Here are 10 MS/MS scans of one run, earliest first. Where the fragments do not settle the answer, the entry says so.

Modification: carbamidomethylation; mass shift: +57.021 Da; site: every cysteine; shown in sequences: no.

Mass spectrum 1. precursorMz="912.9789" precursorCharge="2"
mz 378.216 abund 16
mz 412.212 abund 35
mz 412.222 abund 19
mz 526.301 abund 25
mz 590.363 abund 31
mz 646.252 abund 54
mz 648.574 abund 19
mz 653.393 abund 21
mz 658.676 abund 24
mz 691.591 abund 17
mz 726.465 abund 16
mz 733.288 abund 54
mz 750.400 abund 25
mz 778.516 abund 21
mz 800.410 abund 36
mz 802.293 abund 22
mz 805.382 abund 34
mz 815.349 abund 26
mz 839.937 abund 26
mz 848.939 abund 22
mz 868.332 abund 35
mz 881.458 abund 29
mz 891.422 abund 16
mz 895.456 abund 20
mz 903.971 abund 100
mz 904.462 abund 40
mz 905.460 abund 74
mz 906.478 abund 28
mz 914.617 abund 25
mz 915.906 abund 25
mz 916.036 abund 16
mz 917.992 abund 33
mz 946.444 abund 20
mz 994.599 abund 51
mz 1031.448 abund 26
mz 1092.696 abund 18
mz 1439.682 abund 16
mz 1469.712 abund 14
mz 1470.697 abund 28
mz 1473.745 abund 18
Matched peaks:
internal PSNI 412.222
b11++ 590.363
y5+ 646.252
y6+ 733.288
b7-NH3+ 750.400
y7-NH3+ 815.349
b15++ 839.937
p-H2O++ 903.971
p-NH3++ 904.462
b10+ 1092.696
Plausible peptides:
* NLKPSNIILVSSDHCK (60%)
Neutral mass: 1823.943 Da

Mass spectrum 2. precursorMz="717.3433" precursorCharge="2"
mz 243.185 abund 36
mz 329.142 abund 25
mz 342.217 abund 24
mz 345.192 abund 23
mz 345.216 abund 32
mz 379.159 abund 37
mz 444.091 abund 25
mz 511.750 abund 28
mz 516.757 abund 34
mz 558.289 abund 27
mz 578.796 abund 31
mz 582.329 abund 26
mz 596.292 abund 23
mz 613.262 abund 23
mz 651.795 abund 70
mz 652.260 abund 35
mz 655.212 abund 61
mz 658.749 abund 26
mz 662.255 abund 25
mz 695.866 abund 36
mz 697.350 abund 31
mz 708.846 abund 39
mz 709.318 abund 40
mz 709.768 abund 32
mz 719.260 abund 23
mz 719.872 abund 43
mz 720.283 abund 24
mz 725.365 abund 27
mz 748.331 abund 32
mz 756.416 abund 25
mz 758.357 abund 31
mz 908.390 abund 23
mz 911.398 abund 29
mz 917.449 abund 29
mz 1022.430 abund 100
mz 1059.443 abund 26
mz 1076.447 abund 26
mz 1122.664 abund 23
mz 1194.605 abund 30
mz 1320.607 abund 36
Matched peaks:
y3+ 345.216
b6-NH3+ 596.292
y12-H2O++ 651.795
p-NH3++ 708.846
y8+ 908.390
y9+ 1022.430
y10-NH3+ 1076.447
y12+ 1320.607
Plausible peptides:
* LNLANSETDMPTK (90%)
Error: -10.3 ppm | Matched intensity: 27% | Neutral mass: 1432.672 Da | Residues the ladder does not order: N2-A4, S6-M10, P11-K13

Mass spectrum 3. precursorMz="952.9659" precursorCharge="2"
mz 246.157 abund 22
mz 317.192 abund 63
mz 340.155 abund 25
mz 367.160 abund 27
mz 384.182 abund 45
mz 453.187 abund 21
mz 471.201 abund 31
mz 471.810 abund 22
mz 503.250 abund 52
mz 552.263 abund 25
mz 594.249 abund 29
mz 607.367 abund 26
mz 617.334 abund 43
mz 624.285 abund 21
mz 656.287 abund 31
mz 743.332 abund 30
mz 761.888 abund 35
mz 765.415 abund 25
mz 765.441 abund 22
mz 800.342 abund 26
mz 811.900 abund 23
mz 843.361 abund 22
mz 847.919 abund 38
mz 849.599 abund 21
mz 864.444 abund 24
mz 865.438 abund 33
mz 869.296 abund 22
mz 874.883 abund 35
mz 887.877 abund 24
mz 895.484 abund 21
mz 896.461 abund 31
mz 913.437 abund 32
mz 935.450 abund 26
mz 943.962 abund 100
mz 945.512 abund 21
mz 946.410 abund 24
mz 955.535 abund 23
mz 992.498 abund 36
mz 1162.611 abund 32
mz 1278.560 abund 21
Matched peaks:
y2+ 246.157
y3+ 317.192
b4-NH3+ 367.160
b4+ 384.182
y5+ 503.250
b7+ 656.287
b8+ 743.332
b9+ 800.342
y16++ 811.900
y8+ 864.444
b10+ 913.437
p-H2O++ 943.962
y9+ 992.498
y11+ 1162.611
Plausible peptides:
* NPATSGQSGLQTFIGEAAR (99%)
Error: -11.3 ppm | Matched intensity: 44% | Neutral mass: 1903.917 Da | Residues the ladder does not order: N1-A3, S5-Q7, T12-I14, G15-E16, A18-R19

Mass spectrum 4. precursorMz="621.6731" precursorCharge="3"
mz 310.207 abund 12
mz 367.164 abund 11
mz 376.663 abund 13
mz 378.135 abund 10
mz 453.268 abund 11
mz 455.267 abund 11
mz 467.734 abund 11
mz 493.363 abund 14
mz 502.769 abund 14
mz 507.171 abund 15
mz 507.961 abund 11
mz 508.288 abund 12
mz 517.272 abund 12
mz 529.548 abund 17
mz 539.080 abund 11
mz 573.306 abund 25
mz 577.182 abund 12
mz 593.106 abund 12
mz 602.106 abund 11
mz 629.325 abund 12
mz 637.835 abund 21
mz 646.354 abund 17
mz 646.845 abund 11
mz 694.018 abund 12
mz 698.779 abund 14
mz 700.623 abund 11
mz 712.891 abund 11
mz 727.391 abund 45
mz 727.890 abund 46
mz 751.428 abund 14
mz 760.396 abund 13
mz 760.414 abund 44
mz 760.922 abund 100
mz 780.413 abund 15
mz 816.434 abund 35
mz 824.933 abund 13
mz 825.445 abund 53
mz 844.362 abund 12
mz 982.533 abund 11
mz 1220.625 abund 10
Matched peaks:
y11-H2O++ 646.354
y11-NH3++ 646.845
y13-H2O++ 751.428
y13++ 760.414
y14-NH3++ 816.434
y14++ 824.933
Plausible peptides:
* TLEPLQLSHDQLLEVK (60%)
Neutral mass: 1861.997 Da

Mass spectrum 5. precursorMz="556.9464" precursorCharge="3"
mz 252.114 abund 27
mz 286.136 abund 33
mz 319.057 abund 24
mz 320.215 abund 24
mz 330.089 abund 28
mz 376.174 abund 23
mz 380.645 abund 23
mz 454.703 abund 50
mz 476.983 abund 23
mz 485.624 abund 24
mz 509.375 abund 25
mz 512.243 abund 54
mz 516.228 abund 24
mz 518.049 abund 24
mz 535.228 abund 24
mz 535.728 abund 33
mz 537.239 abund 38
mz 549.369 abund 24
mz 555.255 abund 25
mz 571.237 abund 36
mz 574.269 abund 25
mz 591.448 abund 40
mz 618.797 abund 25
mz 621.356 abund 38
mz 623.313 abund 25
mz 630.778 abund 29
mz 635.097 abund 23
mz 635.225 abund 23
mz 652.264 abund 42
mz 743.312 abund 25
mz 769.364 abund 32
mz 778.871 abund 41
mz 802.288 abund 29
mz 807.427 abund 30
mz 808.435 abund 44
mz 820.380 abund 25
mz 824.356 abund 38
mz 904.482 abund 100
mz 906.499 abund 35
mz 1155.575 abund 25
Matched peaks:
b3+ 286.136
internal PWVE 512.243
b9-NH3++ 516.228
b10++ 574.269
y5+ 621.356
y13-H2O++ 769.364
y6+ 807.427
y7+ 904.482
y9+ 1155.575
Plausible peptides:
* LDGIDHNPWVEFVK (90%)
Error: -8.0 ppm | Matched intensity: 28% | Neutral mass: 1667.817 Da | Residues the ladder does not order: L1-G3, I4-D5, H6-N7, E11-K14

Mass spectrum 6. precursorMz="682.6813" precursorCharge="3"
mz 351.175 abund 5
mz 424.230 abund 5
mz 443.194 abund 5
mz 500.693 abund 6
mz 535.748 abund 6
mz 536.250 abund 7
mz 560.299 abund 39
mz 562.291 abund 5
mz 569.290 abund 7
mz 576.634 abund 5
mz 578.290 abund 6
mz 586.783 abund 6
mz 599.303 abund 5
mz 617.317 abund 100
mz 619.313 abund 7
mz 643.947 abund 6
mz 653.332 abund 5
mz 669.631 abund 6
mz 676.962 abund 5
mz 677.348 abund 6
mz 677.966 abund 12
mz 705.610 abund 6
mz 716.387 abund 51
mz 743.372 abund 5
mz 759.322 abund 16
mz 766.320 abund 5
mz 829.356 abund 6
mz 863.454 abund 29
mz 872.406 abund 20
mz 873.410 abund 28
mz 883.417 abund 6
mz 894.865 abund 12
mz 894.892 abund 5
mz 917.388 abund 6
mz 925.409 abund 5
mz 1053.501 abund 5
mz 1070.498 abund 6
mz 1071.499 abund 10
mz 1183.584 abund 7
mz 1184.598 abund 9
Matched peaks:
b9++ 535.748
b9++ iso1 536.250
y6+ 560.299
y7-H2O+ 599.303
y7+ 617.317
y8+ 716.387
b6+ 759.322
y9+ 863.454
b7+ 872.406
b9+ 1070.498
b10+ 1183.584
Plausible peptides:
* TYLDHEIPTLFVGPTGTGK (90%)
Error: -12.2 ppm | Matched intensity: 58% | Neutral mass: 2045.022 Da | Residues the ladder does not order: T1-E6, P8-T9, P14-K19

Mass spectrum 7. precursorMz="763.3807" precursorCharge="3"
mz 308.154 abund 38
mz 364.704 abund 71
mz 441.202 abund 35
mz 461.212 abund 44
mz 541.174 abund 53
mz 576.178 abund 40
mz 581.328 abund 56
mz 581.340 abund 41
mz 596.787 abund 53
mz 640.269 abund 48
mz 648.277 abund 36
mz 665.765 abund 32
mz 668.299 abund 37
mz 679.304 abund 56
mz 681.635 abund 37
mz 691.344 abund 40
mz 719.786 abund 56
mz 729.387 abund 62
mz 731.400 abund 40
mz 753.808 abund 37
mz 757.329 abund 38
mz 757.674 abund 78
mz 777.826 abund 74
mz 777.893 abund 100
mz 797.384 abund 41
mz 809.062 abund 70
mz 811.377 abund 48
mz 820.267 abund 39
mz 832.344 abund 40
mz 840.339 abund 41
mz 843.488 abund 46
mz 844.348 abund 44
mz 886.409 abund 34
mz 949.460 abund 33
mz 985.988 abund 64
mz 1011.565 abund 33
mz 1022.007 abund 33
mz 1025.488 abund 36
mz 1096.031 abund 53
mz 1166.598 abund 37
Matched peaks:
y6++ 364.704
y5+ 581.340
b7+ 797.384
y16++ 985.988
Plausible peptides:
* VFAVDQHCYDVLIFPSHLK (60%)
Neutral mass: 2287.120 Da

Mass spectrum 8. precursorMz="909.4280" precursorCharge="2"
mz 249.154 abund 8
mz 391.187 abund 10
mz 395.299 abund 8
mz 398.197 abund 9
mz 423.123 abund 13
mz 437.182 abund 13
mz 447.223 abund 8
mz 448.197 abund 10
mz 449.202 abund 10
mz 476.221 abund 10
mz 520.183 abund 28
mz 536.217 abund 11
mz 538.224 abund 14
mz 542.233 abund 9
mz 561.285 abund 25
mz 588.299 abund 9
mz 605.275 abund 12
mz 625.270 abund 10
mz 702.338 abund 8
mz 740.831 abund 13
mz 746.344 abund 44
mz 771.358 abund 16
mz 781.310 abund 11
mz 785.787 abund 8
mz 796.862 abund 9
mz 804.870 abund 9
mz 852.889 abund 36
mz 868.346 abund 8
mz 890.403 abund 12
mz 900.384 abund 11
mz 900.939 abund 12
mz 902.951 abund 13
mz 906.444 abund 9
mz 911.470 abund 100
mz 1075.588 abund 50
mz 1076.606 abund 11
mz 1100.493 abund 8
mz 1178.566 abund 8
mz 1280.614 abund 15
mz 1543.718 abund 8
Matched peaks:
a2+ 249.154
y3+ 391.187
b3+ 437.182
y4+ 448.197
b4+ 538.224
y5+ 561.285
y14++ 771.358
b7+ 781.310
y15++ 852.889
y8-H2O+ 906.444
y12+ 1280.614
Plausible peptides:
* IYCTGGELSYLLGEDK (99%)
Error: -7.6 ppm | Matched intensity: 26% | Neutral mass: 1816.841 Da | Residues the ladder does not order: G5-E7, L8-L11, E14-K16

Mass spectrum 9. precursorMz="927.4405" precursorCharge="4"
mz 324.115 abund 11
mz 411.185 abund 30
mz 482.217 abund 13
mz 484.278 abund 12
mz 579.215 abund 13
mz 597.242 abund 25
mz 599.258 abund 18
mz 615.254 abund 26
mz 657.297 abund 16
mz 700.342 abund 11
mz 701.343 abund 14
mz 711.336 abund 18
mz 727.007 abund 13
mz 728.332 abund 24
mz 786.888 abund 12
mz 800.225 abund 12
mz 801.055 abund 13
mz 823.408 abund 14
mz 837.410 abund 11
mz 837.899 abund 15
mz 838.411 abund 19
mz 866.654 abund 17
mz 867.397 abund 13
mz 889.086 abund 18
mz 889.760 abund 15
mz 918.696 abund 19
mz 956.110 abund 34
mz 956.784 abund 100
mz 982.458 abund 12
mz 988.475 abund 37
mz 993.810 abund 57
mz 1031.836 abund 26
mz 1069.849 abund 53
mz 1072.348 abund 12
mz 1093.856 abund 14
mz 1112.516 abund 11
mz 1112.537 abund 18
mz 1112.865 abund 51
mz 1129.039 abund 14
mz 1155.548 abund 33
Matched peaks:
b4-H2O+ 411.185
b5-H2O+ 482.217
b6-H2O+ 597.242
b6+ 615.254
a7+ 700.342
b7+ 728.332
y14++ 786.888
b8-H2O+ 823.408
y15++ 837.410
y23+++ 889.086
y25+++ 956.110
y26+++ 993.810
y28+++ 1069.849
y30+++ 1112.537
y30+++ iso1 1112.865
y31+++ 1155.548
Plausible peptides:
* ELEGADILSNTFYSNELHTPLQTTTRPTASEDR (90%)
Error: -11.6 ppm | Matched intensity: 48% | Neutral mass: 3705.733 Da | Residues the ladder does not order: E1-L2, G4-A5, S9-N10, T11-H18, P20-R33

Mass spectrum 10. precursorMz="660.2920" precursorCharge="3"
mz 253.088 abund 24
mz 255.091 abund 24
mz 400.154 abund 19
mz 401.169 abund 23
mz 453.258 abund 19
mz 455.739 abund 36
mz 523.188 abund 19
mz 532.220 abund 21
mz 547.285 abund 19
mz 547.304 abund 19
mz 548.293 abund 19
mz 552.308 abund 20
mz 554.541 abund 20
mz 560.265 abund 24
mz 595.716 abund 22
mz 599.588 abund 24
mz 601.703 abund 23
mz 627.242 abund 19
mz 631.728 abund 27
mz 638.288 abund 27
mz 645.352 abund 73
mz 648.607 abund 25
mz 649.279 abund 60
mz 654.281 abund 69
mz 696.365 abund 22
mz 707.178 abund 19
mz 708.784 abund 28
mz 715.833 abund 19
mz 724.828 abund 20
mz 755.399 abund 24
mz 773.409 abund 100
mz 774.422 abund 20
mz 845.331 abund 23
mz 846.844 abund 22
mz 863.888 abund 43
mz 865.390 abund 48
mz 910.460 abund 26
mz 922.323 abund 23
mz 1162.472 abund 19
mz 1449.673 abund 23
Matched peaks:
b2+ 253.088
b3+ 400.154
y7++ 455.739
y5+ 645.352
p-H2O+++ 654.281
b11-NH3++ 708.784
y11-H2O++ 715.833
y11++ 724.828
y6-H2O+ 755.399
y6+ 773.409
y13++ 863.888
y7+ 910.460
b7+ 922.323
Plausible peptides:
* DHFMEDFFHQVEEIR (90%)
Error: -7.0 ppm | Matched intensity: 44% | Neutral mass: 1977.854 Da | Residues the ladder does not order: D1-H2, E5-F7, V11-R15

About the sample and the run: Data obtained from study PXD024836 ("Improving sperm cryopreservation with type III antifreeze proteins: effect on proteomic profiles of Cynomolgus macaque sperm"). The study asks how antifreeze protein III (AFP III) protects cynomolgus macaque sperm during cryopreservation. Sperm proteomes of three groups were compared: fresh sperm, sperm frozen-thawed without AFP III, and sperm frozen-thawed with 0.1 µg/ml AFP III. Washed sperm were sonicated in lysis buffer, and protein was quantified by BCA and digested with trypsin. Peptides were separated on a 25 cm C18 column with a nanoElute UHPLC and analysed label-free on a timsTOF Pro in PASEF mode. Sample conditions: organism: Macaca fascicularis; material: sperm. Proteolysis: trypsin. The instrument in this experiment was timsTOF Pro.